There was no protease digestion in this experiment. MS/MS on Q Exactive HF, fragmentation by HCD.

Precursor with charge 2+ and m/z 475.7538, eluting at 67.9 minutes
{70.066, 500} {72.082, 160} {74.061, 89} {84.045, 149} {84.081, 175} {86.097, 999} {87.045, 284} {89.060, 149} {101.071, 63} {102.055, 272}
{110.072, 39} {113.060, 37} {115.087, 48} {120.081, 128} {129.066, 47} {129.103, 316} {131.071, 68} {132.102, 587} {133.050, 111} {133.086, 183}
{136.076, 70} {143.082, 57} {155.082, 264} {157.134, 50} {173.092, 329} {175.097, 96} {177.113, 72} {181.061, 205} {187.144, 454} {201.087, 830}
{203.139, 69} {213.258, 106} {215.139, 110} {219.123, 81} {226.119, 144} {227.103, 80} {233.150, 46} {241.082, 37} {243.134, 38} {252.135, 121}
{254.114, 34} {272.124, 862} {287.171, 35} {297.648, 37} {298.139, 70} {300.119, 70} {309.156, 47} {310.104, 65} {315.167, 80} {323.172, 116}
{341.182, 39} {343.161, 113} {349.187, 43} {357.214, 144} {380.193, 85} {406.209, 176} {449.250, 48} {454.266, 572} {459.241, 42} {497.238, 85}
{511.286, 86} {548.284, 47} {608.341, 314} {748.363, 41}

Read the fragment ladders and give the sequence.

Charge 2+ and m/z 475.7538 put the neutral mass of the precursor at 949.493 Da.

Series: y; read from: C-terminus; start: water plus a proton (19.018):
y1 132.102: +113.084 = L/I
y2 203.139: +71.037 = A
y4 357.214: +154.075 = tentatively G + P, order unknown
y5 454.266: +97.052 = P
y6 511.286: +57.020 = G
y7 608.341: +97.055 = P
Subtracting the last y ion from MH+: 342.16 = residues left unassigned

The b series is read from the N-terminus and starts from a proton (1.007):
b2 201.087: +200.080 = tentatively A + E, or C + P, order unknown
b3 272.124: +71.037 = A
b4 343.161: +71.037 = A
b6 497.238: +154.077 = tentatively G + P, order unknown
b 748.363: +251.125 = residues left unassigned
The whole peptide (MH+ - H2O) lies 184.13 above the last b ion, matching tentatively A + L/I, order unknown

So far the sequence reads <gap 200.080>AAPGP<gap 154.075>AL, with masses in place of the unread parts. L is written for L/I.

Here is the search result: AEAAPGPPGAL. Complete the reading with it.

- AE: calculated 200.080, observed 200.080
- PG: calculated 154.074, observed 154.075
Peptide mass: 949.487 Da (calculated).

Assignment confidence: 0.99
Ions assigned:
70.066: imm P
84.045: imm E-H2O
86.097: imm L/I
101.071: int GA-CO
102.055: imm E
115.087: int AA-CO
129.066: int GA
132.102: y1
143.082: int AA
155.082: int PG
173.092: a2
201.087: b2
203.139: y2
226.119: int APG
252.135: int PGP
254.114: b3-H2O
272.124: b3
309.156: int GPPG
315.167: a4
323.172: int APGP
343.161: b4
349.187: int PGPP
357.214: y4
406.209: int PGPPG
454.266: y5
497.238: b6
511.286: y6
608.341: y7
748.363: b9